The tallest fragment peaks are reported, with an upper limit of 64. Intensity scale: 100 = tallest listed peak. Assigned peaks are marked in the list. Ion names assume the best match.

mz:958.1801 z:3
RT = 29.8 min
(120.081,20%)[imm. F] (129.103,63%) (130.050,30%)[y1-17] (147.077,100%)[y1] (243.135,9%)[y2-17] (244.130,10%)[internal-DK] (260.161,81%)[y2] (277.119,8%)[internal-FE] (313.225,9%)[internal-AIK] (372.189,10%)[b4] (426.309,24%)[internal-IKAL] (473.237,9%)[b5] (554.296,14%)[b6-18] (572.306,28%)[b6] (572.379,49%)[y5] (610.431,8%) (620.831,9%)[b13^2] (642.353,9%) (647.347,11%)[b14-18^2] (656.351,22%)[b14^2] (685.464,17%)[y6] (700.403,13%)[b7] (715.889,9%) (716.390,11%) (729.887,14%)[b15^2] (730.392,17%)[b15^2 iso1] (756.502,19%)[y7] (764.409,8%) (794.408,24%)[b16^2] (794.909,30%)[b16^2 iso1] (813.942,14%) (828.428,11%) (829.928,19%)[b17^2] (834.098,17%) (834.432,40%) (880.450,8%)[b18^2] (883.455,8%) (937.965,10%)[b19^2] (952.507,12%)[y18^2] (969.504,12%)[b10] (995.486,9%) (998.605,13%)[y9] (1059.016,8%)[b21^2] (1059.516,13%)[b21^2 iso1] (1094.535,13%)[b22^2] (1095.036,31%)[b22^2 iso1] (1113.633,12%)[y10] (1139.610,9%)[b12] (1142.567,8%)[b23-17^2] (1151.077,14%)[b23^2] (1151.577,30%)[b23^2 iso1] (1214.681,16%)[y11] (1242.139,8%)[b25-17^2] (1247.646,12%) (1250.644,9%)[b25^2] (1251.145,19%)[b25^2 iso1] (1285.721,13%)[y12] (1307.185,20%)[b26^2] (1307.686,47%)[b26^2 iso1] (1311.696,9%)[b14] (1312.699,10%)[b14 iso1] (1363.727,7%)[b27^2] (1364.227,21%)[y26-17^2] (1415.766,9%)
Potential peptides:
1. GADKTVKGPDGLTAFEATDNQAIKALLQ (very high, 99%)
Modified residues: none
Source protein: Myotrophin (MTPN, P58546)
Organism: Homo sapiens
Observed mass: 2871.518 Da
Order not fixed by the main ion series: G1-K4, G8-D10, G11-L12, N20-Q21, K24-A25

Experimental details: This sample is of Homo sapiens origin. Recorded for this sample: clinical group: histologically normal; time: fetal; material: ovary; extract: basic reversed-phase peptide fractionation; method: basic reversed-phase fractionation, LTQ Orbitrap Velos; fraction: 20. Method used for fragmentation: HCD.